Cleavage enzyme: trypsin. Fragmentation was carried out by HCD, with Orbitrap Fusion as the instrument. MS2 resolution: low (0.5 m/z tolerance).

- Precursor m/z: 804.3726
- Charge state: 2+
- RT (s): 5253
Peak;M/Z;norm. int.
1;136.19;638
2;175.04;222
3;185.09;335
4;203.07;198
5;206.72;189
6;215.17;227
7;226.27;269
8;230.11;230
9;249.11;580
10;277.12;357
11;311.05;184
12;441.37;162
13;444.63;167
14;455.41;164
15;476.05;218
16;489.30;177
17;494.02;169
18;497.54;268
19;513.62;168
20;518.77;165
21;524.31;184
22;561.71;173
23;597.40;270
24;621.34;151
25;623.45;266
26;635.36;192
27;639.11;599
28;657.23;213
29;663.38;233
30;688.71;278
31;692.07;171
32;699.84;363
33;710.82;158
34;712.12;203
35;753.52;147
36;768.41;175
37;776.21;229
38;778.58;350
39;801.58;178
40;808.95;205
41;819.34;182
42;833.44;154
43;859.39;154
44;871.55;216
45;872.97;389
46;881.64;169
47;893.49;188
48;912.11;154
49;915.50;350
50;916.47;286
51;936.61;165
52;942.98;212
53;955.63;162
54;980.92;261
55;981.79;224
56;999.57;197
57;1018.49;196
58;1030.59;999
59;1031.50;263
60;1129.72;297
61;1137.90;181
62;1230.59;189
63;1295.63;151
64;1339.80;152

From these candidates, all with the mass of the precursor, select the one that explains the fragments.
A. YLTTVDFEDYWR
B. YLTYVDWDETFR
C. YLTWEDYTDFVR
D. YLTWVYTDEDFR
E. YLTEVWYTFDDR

Pick A, YLTTVDFEDYWR. Matches among the b and y ions: 9 for A, 3 for B, 4 for C, 4 for D and 4 for E.

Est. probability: 0.99
Marked peaks: 1030.59 (y7), 639.11 (y4), 249.11 (a2), 277.12 (b2), 915.50 (y6), 1129.72 (y8), 1031.50 (y7 isotope), 175.04 (y1), 1230.59 (y9), 524.31 (y3), 768.41 (y5), 621.34 (y4-H2O)